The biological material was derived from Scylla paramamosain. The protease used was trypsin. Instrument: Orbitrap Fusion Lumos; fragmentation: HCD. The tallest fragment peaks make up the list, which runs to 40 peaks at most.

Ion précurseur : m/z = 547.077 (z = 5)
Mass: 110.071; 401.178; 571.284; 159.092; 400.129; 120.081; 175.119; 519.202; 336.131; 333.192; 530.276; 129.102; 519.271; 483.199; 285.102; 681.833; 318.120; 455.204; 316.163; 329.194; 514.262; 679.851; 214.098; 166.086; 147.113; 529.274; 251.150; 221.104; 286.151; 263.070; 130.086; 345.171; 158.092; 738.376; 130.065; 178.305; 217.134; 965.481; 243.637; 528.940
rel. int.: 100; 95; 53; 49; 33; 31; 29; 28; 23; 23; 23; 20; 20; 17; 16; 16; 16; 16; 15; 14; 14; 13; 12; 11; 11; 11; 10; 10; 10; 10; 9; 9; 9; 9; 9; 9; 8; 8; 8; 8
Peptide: REDIGVGTHHLM[+15.9949]IHLENPFWWK (confidence 0.90)
PTMs: oxidation on M12
Backbone bonds with an ion: 10 of 21
Cleavage: one end was not made by the enzyme
Interpreted peaks: 110.071 imm H, 401.178 b3+, 571.284 b5+, 159.092 imm W, 120.081 imm F, 333.192 y2+, 129.102 y1-H2O+, 519.271 y3+, 681.833 b12++, 316.163 y2-NH3+, 514.262 b4+, 147.113 y1+, 251.150 HL internal, 286.151 b2+, 130.086 y1-NH3+, 738.376 b13++, 965.481 b9+